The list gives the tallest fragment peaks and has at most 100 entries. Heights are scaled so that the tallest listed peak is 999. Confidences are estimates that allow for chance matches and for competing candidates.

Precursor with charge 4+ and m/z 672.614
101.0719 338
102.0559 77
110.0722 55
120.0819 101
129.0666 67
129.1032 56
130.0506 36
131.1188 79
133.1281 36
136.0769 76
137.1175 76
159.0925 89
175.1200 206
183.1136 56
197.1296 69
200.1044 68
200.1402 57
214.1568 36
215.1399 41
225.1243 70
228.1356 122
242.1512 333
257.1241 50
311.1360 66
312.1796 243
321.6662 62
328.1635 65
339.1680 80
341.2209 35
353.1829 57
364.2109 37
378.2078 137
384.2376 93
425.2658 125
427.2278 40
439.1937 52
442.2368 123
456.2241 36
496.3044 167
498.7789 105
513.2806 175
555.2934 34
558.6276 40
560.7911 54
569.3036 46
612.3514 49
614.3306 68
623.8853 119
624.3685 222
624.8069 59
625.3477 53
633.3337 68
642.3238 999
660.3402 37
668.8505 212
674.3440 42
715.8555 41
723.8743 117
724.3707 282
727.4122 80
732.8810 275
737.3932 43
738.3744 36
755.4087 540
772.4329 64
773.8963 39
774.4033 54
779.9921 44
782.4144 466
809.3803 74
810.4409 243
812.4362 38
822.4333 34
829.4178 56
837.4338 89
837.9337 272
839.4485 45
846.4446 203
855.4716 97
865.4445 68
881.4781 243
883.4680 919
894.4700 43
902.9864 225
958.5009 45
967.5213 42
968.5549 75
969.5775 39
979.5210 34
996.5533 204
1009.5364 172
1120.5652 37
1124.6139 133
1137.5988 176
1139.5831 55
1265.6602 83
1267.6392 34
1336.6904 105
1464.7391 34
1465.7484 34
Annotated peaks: immonium Q 101.0719, immonium E 102.0559, immonium H 110.0722, immonium W 159.0925, y_1 175.1200, internal-QA 200.1044, internal-QV-CO 200.1402, internal-LQ-CO 214.1568, internal-QV 228.1356, internal-LQ 242.1512, internal-QQ 257.1241, y_2 312.1796, b_5++ 321.6662, internal-QAQ 328.1635, internal-LQV 341.2209, b_6++ 378.2078, b_3 384.2376, y_3 425.2658, b_7++ 442.2368, internal-QAQQ 456.2241, y_4 496.3044, b_8++ 498.7789, b_4 513.2806, y_9-NH3++ 560.7911, y_9++ 569.3036, a_5 614.3306, y_10++ 633.3337, b_5 642.3238, y_11-NH3++ 660.3402, y_11++ 668.8505, y_12-NH3++ 724.3707, a_6 727.4122, y_12++ 732.8810, b_6-H2O 737.3932, b_6 755.4087, y_13-NH3++ 773.8963, y_13-NH3++ 13C 774.4033, y_13++ 782.4144, y_6 810.4409, y_14-NH3++ 837.9337, y_14++ 846.4446, a_7 855.4716, y_7 881.4781, b_7 883.4680, y_15-NH3++ 894.4700, y_15++ 902.9864, y_16-NH3++ 958.5009, a_8 968.5549, b_8-NH3 979.5210, b_8 996.5533, y_8 1009.5364, y_9-NH3 1120.5652, b_9 1124.6139, y_9 1137.5988, y_10 1265.6602, y_11 1336.6904
What it could be:
- RQVEELQLQVQAQQQAWQALHR - very high, 99%
Formula: C116H187N39O35; Share of listed intensity explained: 78%; Backbone bonds with an ion: 18 of 21; Protein match: Polyamine-modulated factor 1 (PMF1, Q6P1K2); Residues: 171-192; Protein's organism: Homo sapiens

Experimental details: Sampled organism(s): Homo sapiens. Recorded for this sample: extract: whole proteome; method: triplex SILAC (light/medium/heavy), basic reversed-phase fractionation, Q Exactive; silac mix: light DMSO, medium lenalidomide 1 uM, heavy lenalidomide 10 uM; fraction: 16. Proteolysis was carried out with trypsin. Acquired with HCD fragmentation.